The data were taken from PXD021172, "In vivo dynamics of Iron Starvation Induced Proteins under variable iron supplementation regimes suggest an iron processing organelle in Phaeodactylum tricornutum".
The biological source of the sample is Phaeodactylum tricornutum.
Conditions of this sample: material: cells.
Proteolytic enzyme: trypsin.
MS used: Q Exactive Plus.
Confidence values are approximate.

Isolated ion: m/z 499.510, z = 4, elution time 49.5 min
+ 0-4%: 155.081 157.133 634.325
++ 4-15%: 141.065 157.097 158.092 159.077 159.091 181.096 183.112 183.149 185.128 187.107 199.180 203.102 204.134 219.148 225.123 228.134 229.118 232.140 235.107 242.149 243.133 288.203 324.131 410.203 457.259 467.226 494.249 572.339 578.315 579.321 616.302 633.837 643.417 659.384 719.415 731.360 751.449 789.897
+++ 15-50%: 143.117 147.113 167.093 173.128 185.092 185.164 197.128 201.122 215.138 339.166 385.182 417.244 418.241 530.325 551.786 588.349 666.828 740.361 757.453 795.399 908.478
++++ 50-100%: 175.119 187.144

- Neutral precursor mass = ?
  Neutral mass = 4 × (m/z − 1.00728) = 1994.011 Da.

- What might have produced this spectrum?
    TLTTVFTEH(+57.02)LSEEFKR [85%]

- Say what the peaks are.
  y1-17 158.092
internal TV-28 173.128
y1 175.119
internal TV-18 183.112
internal TT-18 185.092
a2 187.144
b2-18 197.128
internal TV 201.122
internal TT 203.102
b2 215.138
internal EH(+57.02) 324.131
y8^2 551.786
y4 579.321
y9^2 616.302
y10^2 666.828
y11-18^2 731.360
y11^2 740.361
y12^2 789.897
y6 795.399
y7 908.478

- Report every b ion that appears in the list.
  b2.

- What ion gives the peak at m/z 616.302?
  m/z 616.302 corresponds to y9^2, i.e. the last 9 residues (EHLSEEFKR), charge 2+.